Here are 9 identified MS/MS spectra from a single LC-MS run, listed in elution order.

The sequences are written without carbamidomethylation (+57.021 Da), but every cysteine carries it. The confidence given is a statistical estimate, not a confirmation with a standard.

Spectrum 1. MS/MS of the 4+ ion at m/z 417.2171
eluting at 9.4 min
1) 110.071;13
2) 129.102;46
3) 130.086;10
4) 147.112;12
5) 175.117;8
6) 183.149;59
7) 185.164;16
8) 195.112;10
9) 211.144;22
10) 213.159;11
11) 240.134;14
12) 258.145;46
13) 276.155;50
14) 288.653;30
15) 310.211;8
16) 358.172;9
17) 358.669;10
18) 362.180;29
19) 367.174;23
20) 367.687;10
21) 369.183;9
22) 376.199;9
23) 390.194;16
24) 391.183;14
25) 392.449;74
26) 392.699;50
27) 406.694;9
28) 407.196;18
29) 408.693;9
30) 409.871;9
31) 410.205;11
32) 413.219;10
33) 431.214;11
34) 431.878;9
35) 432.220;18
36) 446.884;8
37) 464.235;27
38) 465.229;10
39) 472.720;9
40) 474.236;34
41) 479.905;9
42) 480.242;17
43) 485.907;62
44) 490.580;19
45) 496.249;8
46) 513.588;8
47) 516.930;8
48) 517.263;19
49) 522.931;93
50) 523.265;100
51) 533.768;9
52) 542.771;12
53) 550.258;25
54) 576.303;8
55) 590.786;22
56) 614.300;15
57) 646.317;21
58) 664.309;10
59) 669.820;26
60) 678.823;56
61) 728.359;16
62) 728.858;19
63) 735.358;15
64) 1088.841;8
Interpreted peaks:
110.071: H immonium
129.102: y1-H2O
130.086: y1-NH3
147.112: y1
183.149: a2
211.144: b2
258.145: y2-H2O
276.155: y2
288.653: y5 2+
310.211: b3
367.174: y9 3+
391.183: y3
408.693: y7-NH3 2+
409.871: y10 3+
410.205: y10 3+ M+1
464.235: b12 3+
472.720: y8-H2O 2+
485.907: y12 3+
523.265: internal KHEQ
550.258: y9 2+
576.303: y5
614.300: y10 2+
669.820: y11-H2O 2+
678.823: y11 2+
728.359: y12 2+
728.858: y12 2+ M+1
Top candidate: PIVEKHEQEGKDEK [confident]

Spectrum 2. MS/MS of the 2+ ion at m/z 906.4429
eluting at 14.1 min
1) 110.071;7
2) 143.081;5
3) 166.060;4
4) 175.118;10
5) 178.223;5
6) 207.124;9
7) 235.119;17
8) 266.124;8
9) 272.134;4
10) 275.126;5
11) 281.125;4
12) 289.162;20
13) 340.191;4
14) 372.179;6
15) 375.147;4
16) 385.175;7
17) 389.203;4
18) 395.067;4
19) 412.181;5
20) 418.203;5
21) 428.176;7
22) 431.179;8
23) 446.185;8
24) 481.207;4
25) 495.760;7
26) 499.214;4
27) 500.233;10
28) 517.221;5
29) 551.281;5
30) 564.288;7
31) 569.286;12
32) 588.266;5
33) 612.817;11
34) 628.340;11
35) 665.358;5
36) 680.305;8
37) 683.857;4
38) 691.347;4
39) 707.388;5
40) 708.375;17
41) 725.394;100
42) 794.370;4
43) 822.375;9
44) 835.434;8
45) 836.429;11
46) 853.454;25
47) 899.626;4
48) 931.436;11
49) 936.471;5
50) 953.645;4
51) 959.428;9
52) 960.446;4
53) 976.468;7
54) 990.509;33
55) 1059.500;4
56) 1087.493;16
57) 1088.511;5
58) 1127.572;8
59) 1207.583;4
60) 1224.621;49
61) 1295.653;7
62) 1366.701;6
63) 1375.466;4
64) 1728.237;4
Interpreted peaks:
110.071: H immonium
143.081: b2
175.118: y1
207.124: internal PH-CO
235.119: internal PH
266.124: internal HQ
272.134: y2-NH3
275.126: internal HH
289.162: y2
372.179: internal PHH
418.203: y3
428.176: b5-H2O
446.185: b5
495.760: y8 2+
499.214: b6-H2O
500.233: internal PHHQ
517.221: b6
551.281: internal PPLEN
564.288: y9 2+
588.266: b7
612.817: y10 2+
628.340: y5
683.857: y12 2+
707.388: y6-H2O
708.375: y6-NH3
725.394: y6
822.375: b9
835.434: y7-H2O
836.429: y7-NH3
853.454: y7
931.436: a10
959.428: b10
990.509: y8
1059.500: a11
1087.493: b11
1127.572: y9
1207.583: y10-NH3
1224.621: y10
1295.653: y11
1366.701: y12
Top candidate: AASSEAAPHHQPPLENR [confident]

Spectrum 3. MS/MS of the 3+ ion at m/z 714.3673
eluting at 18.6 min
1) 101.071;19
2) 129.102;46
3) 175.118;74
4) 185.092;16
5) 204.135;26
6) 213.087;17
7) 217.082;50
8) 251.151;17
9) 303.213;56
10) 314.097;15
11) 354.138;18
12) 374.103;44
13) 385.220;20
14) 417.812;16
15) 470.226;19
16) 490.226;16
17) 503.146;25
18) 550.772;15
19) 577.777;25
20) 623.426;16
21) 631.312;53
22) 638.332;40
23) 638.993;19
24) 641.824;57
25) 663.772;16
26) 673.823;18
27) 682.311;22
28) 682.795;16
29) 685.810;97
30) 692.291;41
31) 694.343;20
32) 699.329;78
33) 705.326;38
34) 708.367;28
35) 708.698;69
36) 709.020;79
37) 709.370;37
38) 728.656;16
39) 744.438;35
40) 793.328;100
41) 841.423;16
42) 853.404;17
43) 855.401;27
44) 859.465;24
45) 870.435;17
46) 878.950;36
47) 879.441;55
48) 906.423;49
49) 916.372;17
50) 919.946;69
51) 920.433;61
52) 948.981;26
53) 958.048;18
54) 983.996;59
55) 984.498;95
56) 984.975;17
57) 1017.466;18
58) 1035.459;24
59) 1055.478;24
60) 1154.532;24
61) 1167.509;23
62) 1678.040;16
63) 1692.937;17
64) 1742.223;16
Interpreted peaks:
101.071: Q immonium
175.118: y1
303.213: y2
385.220: b3
638.332: y15 3+
641.824: b10 2+
699.329: b11 2+
708.367: parent-H2O 3+
708.698: parent-NH3 3+
744.438: y6
859.465: y7
870.435: y14-NH3 2+
878.950: y14 2+
919.946: b15 2+
983.996: b16 2+
984.498: b16 2+ M+1
Top candidate: VERPCLQRQDDIAQEKR [fairly confident]

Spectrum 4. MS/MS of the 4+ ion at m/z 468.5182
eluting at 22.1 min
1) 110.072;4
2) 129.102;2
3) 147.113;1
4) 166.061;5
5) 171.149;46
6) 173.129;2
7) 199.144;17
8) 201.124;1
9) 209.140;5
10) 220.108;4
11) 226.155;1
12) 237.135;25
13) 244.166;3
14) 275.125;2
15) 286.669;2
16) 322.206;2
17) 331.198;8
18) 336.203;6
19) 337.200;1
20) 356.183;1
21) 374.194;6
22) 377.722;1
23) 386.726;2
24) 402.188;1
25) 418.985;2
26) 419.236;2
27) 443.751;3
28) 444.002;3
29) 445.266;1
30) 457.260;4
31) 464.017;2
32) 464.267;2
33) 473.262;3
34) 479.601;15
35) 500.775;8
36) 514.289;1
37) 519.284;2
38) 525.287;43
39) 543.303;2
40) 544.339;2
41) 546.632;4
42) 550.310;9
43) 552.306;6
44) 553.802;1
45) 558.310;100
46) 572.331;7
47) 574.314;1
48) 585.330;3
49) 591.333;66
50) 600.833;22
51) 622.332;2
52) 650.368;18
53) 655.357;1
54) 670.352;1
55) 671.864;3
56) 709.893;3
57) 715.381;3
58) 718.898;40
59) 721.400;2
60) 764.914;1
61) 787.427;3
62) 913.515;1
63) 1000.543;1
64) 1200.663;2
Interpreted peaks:
110.072: H immonium
129.102: y1-H2O
147.113: y1
171.149: a2
173.129: internal VT-CO
199.144: b2
201.124: internal VT
209.140: internal VH-CO
226.155: y2-H2O
237.135: internal VH
244.166: y2
275.125: internal HH
286.669: b5 2+
331.198: y3
336.203: b6 2+
374.194: internal VHH
377.722: b7-H2O 2+
386.726: b7 2+
418.985: y15 4+
419.236: y15 4+ M+1
443.751: y16 4+
444.002: y16 4+ M+1
457.260: y8 2+
464.017: parent-H2O 4+
464.267: parent-NH3 4+
473.262: internal VVHH
479.601: y13 3+
500.775: y9 2+
514.289: b14 3+
525.287: y14 3+
543.303: b15 3+
544.339: a5
550.310: y10 2+
558.310: y15 3+
572.331: b5
591.333: y16 3+
600.833: y11 2+
650.368: y12 2+
670.352: internal PLRTDS
709.893: y13-H2O 2+
718.898: y13 2+
787.427: y14 2+
913.515: y8
1000.543: y9
1200.663: y11
Top candidate: VVVHHVTVSPLRTDSPK [confident]

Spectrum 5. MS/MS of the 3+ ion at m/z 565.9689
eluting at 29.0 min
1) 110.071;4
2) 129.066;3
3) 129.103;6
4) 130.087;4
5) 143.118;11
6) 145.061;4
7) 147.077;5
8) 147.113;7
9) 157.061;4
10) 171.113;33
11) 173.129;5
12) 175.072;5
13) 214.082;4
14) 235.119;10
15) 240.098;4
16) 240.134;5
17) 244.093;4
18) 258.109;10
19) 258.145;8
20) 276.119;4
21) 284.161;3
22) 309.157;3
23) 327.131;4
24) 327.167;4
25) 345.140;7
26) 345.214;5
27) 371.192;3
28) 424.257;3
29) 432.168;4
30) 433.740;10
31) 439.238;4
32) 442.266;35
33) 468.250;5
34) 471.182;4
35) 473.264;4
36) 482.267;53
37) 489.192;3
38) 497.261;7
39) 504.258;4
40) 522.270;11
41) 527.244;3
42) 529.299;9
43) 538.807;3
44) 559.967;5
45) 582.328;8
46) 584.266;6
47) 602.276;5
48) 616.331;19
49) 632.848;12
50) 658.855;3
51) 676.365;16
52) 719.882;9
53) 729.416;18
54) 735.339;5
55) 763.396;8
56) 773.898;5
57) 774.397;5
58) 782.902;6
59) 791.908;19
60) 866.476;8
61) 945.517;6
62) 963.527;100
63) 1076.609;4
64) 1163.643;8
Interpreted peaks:
110.071: H immonium
129.103: y1-H2O
130.087: y1-NH3
143.118: a2
145.061: internal GS
147.077: internal SS-CO
147.113: y1
157.061: internal SS-H2O
171.113: b2
175.072: internal SS
235.119: internal PH
240.134: b3-H2O
258.109: internal SST-H2O
258.145: b3
276.119: internal SST
327.167: b4-H2O
345.214: y3
424.257: y4-H2O
433.740: y8 2+
442.266: y4
473.264: y9-H2O 2+
482.267: y9 2+
522.270: internal PHLSS
529.299: y5
538.807: y10 2+
559.967: parent-H2O 3+
582.328: y11 2+
602.276: b7-H2O
616.331: y6
632.848: y12 2+
676.365: y13 2+
719.882: y14 2+
729.416: y7
763.396: y15 2+
782.902: y16-H2O 2+
791.908: y16 2+
866.476: y8
945.517: y9-H2O
963.527: y9
1076.609: y10
1163.643: y11
Top candidate: LGSSSTSIPHLSSPPTK [confident]

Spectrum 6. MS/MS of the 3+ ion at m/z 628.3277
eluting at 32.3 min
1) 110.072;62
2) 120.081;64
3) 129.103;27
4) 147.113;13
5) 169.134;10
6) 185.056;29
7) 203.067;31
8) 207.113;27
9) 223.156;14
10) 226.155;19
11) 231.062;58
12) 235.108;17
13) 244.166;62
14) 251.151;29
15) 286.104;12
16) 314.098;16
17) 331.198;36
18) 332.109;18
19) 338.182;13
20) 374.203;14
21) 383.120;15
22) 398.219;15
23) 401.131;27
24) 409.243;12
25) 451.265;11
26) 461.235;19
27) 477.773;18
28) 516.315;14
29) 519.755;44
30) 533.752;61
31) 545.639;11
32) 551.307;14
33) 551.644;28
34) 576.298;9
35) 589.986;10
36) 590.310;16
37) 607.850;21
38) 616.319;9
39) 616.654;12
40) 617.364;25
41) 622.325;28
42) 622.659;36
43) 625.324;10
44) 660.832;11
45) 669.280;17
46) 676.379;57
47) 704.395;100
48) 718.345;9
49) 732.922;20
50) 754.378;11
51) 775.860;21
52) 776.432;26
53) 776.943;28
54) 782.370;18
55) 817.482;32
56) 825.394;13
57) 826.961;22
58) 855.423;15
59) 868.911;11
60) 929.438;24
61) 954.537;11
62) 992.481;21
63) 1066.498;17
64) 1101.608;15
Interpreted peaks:
110.072: H immonium
120.081: F immonium
129.103: y1-H2O
147.113: y1
203.067: a2
223.156: internal LH-CO
226.155: y2-H2O
231.062: b2
244.166: y2
251.151: internal LH
314.098: b3-H2O
331.198: y3
332.109: b3
338.182: internal SLH
374.203: internal STGK
398.219: internal HLF
401.131: b4-H2O
409.243: y8 2+
451.265: internal SLHL
477.773: y9 2+
516.315: y5
533.752: b9 2+
551.307: y10 2+
551.644: y15 3+
589.986: y16 3+
607.850: y11 2+
617.364: y6
622.325: parent-H2O 3+
622.659: parent-NH3 3+
669.280: b6
676.379: y12 2+
704.395: y7
732.922: y13 2+
754.378: a7
776.432: y14 2+
782.370: b7
817.482: y8
826.961: y15 2+
929.438: b8
954.537: y9
1066.498: b9
1101.608: y10
Top candidate: DDTSLHLFHISTGKSPK [confident]

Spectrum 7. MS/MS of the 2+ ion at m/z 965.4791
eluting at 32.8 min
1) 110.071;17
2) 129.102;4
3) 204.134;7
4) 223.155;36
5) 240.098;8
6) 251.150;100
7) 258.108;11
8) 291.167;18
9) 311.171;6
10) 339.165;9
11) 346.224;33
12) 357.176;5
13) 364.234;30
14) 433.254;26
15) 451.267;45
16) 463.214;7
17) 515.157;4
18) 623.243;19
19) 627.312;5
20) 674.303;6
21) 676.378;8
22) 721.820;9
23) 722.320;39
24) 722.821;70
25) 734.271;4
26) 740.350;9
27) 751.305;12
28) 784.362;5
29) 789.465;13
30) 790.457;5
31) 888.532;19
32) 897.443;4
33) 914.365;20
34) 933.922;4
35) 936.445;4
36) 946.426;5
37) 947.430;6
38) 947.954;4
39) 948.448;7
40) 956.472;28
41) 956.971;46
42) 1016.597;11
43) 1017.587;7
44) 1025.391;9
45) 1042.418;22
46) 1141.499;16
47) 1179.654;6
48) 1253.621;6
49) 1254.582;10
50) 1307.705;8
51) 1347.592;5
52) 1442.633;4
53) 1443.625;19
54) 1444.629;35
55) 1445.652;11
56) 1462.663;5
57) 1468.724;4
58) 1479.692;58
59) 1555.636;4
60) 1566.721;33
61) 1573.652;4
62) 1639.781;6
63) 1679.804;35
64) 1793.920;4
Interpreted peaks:
110.071: H immonium
129.102: y1-H2O
204.134: y2
223.155: a2
251.150: b2
291.167: y3
346.224: b3-H2O
364.234: b3
433.254: b4-H2O
451.267: b4
463.214: y5
623.243: y6
676.378: b6
734.271: y7-NH3
740.350: y13 2+
751.305: y7
789.465: b7
888.532: b8
914.365: y8
956.472: parent-H2O 2+
956.971: parent-NH3 2+
1016.597: b9
1025.391: y9-NH3
1042.418: y9
1141.499: y10
1179.654: b10
1254.582: y11
1307.705: b11
1462.663: y13-NH3
1479.692: y13
1566.721: y14
1639.781: b14
1679.804: y15
Top candidate: HLLSPQLVQYQCGDSGK [confident]

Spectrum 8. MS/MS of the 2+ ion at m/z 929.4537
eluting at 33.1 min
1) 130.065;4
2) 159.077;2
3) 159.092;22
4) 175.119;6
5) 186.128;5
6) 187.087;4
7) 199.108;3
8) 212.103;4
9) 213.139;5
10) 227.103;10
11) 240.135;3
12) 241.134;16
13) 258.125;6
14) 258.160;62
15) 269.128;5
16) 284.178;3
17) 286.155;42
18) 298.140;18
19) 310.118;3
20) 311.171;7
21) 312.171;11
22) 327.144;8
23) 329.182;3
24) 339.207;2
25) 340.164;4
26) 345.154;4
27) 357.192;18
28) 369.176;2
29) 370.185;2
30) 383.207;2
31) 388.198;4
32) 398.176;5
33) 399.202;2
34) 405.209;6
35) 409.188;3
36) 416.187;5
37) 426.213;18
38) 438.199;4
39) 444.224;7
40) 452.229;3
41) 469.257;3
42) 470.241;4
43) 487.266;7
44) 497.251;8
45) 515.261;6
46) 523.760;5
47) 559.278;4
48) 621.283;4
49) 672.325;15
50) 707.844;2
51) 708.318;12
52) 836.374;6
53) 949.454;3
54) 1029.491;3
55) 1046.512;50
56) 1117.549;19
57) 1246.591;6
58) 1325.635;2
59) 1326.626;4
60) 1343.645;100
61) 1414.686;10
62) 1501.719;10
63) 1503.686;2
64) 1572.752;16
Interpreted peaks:
159.077: internal AS
159.092: W immonium
175.119: y1
199.108: internal PE-CO
227.103: internal PE
258.160: a2
286.155: b2
298.140: internal APE
311.171: internal LQS-H2O
329.182: internal LQS
357.192: b3
369.176: internal APEA
405.209: y3
426.213: b4-H2O
444.224: b4
487.266: a5
497.251: b5-H2O
515.261: b5
523.760: y9 2+
559.278: y10 2+
621.283: y5
672.325: y12 2+
707.844: y13 2+
708.318: y6
836.374: y7
949.454: y8
1029.491: y9-NH3
1046.512: y9
1117.549: y10
1246.591: y11
1325.635: y12-H2O
1326.626: y12-NH3
1343.645: y12
1414.686: y13
1501.719: y14
1572.752: y15
Top candidate: WVASAPEAPLQSSETER [confident]

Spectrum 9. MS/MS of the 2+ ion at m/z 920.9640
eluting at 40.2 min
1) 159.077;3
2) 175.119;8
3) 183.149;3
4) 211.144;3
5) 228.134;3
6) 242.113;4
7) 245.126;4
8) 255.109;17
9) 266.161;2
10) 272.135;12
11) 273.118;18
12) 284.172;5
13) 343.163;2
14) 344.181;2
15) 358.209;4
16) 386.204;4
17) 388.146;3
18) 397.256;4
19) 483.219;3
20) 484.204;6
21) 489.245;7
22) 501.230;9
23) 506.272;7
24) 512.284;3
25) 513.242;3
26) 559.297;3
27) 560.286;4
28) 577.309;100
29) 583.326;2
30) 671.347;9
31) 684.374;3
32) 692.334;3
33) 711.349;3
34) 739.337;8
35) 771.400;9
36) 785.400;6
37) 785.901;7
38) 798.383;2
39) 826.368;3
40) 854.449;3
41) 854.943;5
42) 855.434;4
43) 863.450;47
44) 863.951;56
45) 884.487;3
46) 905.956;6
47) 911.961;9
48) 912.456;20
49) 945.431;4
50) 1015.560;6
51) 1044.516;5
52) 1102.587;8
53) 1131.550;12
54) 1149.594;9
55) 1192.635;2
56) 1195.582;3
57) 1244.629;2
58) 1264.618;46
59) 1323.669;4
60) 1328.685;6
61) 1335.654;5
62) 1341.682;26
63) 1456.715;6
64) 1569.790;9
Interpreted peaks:
175.119: y1
183.149: internal PL-CO
211.144: internal PL
242.113: internal PGS
245.126: y2-NH3
255.109: b2-NH3
272.135: b2
489.245: y4-NH3
506.272: y4
513.242: b5
559.297: y5-H2O
560.286: y5-NH3
577.309: y5
692.334: y6
739.337: b7
785.400: y15 2+
785.901: y15 2+ M+1
826.368: b8
854.449: y16-H2O 2+
854.943: y16-NH3 2+
863.450: y16 2+
863.951: y16 2+ M+1
911.961: parent-H2O 2+
912.456: parent-NH3 2+
1015.560: y9
1102.587: y10
1149.594: b11
1264.618: b12
1328.685: y12
1335.654: b13
1569.790: y15
Top candidate: DRPGSPESPLLDAPFSR [confident]
Probably co-isolated: TGNLDPLSCISTADLHK (2+, m/z 921.46): b2 159.077, b3 273.118, y2 284.172, b4 386.204, y3 397.256, b5 501.230, y4 512.284, y7 771.400, y8 884.487, y9 1044.516, y10 1131.550, y11 1244.629, y12 1341.682, y13 1456.715

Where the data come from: Recorded for this sample: run type: standard. Fragmentation was done with HCD. The peptides are synthetic standards.